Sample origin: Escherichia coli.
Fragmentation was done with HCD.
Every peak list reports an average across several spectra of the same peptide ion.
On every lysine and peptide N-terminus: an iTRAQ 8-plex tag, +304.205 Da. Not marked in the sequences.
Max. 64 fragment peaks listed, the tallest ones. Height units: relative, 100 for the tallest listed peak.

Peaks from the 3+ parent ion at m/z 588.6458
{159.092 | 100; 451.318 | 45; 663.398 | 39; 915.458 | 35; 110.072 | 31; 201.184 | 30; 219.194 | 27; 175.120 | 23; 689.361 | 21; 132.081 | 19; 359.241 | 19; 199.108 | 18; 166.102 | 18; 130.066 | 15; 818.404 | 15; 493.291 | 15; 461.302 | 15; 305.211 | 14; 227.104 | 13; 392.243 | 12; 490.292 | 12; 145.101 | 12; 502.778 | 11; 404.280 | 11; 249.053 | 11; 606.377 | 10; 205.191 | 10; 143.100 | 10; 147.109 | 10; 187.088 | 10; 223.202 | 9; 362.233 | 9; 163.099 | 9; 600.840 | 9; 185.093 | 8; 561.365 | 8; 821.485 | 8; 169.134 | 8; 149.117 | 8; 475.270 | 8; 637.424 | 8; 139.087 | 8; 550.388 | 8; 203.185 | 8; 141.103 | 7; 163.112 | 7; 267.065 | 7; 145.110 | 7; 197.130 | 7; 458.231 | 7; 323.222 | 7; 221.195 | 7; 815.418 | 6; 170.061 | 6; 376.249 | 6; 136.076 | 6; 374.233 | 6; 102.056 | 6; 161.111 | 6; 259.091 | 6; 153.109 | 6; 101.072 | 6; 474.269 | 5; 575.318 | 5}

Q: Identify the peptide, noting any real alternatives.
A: STLGWPENTDALR
Posterior probability: 99%
Other candidates: none

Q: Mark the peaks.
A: 175.120 = y1 +R; 359.241 = y3 +AL; 474.269 = y4 +D; 575.318 = y5 +T; 689.361 = y6 +N; 818.404 = y7 +E; 915.458 = y8 +P; 458.231 = y8++; 392.243 = b1 +S; 493.291 = b2 +T; 606.377 = b3 +L; 663.398 = b4 +G; 102.056 = E immonium; 159.092 = W immonium; 305.211 = whole tag